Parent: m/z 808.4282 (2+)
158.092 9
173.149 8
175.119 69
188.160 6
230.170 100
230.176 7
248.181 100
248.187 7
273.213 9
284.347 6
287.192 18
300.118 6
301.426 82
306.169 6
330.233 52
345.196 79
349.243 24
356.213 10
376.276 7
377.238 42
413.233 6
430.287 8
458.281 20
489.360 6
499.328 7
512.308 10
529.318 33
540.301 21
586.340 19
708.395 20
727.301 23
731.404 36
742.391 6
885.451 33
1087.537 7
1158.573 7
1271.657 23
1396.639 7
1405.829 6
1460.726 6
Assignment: (+229.16)-DLAGPSDITVQDR
Certainty: secure, 99%
Mods: a TMT 6/10/11-plex tag on the N-terminus
Calculated monoisotopic mass: 1614.8416 Da
Precursor mass error: +0.2 ppm
Bonds covered: 6 of 12
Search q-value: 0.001
Protein: Centrosome-associated protein ALMS1 (Alms1, Q8K4E0)
Organism: Mus musculus
Precursor neutral mass: 1614.842 Da
Peaks accounted for: 175.119: y1, 731.404: y6, 1087.537: y10, 1158.573: y11, 1271.657: y12, 345.196: b1, 458.281: b2, 529.318: b3, 586.340: b4, 885.451: b7, 158.092: y1-NH3, 430.287: a2, 300.118: int. PSD, 230.170: intact tag

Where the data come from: The sample under study is from Mus musculus. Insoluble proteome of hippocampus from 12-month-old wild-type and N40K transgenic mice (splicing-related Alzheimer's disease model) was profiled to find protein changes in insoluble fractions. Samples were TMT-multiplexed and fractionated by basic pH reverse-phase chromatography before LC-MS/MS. Sample conditions: run type: fraction series; material: hippocampus; time: 12 months of age; extract: RIPA-insoluble fraction (8 M urea, 2% SDS); tmt mix: wild type and N40K transgenic; fraction: 25. The peptides result from digestion with trypsin. The spectra come from Q Exactive HF, and fragmentation was by HCD.